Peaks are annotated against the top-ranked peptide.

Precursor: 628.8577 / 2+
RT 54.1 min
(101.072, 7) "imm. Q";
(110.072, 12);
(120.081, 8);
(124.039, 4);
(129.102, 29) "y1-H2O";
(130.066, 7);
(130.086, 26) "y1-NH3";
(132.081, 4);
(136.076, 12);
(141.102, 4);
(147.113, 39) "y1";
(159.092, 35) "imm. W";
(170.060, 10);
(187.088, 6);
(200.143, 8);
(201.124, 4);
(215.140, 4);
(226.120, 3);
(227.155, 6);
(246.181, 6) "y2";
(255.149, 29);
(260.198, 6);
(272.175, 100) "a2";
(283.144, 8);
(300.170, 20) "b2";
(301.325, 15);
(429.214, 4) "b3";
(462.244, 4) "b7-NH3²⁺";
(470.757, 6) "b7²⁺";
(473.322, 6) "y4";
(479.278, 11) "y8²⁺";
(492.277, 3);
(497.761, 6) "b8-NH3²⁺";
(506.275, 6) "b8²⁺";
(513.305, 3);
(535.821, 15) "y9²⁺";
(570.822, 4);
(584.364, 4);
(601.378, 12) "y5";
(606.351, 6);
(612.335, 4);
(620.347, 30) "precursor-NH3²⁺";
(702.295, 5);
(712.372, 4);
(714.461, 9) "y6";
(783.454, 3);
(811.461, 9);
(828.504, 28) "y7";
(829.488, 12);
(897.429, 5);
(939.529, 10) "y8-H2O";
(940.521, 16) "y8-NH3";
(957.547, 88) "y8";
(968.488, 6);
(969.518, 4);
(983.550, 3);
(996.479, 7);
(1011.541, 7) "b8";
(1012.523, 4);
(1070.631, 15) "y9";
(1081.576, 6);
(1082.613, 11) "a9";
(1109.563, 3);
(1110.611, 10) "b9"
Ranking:
* WIENLQRAVK [0.99]
PTMs: none | Molecular formula: C57H93N17O15 | Calculated monoisotopic mass: 1255.7037 Da | Backbone bonds with an ion: 9 of 9 | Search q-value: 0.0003 | From protein: Ras/Rap GTPase-activating protein SynGAP (Syngap1, F6SEU4) | Protein positions: 242-251 | Residues whose order the peaks leave open: none

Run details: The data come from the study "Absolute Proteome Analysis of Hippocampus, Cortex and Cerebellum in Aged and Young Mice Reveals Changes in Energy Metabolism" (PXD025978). The specimen is from Mus musculus. Sample details: strain: C57BL/10J; extract: SDS lysate, MED FASP LysC and trypsin digest. Enzyme used for proteolysis: trypsin. Run on Q Exactive HF, fragmented with HCD.